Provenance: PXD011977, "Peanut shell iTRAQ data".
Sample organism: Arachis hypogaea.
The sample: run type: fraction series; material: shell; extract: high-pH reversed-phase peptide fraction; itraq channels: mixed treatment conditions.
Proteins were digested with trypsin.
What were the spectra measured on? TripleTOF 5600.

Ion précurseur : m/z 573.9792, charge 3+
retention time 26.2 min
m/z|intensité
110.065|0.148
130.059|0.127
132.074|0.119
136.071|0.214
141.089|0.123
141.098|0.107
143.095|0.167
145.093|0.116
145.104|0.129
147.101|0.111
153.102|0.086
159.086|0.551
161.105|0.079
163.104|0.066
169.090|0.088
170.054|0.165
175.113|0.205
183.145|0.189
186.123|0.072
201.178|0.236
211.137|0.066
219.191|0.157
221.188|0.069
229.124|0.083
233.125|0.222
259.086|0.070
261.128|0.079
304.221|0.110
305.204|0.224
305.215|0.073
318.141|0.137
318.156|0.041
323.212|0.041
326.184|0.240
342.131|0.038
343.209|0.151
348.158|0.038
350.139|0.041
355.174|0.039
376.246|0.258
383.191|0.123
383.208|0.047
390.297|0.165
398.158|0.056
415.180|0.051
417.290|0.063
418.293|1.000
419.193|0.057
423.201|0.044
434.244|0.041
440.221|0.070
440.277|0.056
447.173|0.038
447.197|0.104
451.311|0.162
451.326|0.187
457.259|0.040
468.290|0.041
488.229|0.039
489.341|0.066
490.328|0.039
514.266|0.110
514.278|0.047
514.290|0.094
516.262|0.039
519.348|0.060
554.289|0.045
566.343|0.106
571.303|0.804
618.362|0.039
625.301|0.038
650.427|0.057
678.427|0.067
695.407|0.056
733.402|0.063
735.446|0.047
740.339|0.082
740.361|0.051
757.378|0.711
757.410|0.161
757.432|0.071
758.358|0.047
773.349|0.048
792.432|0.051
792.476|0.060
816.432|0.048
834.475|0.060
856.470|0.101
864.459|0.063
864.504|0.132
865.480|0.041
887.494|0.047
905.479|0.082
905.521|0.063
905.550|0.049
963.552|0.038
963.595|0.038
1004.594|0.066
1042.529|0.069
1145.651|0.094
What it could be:
- [iTRAQ8plex]-IPYGEVWGGNPAR	0.99
PTMs: an iTRAQ 8-plex tag on the N-terminus | Calculated mass: 1718.9047 Da | Bonds covered: 8 of 12 | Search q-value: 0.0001 | Precursor neutral mass: 1718.916 Da | Residues the ladder does not order: P2-Y3, E5-V6, P11-R13
Identified fragments: 418.293 b(1), 571.303 y(6), 757.378 y(7), 326.184 y(3)-NH3, 390.297 a(1), 343.209 y(3), 740.339 y(7)-NH3, 305.215 tag ion, 440.221 y(4)-NH3, 1042.529 y(10), 678.427 b(3), 650.427 a(3), 514.278 y(5), 735.446 b(4), 350.139 int YGE, 457.259 y(4), 963.552 b(6)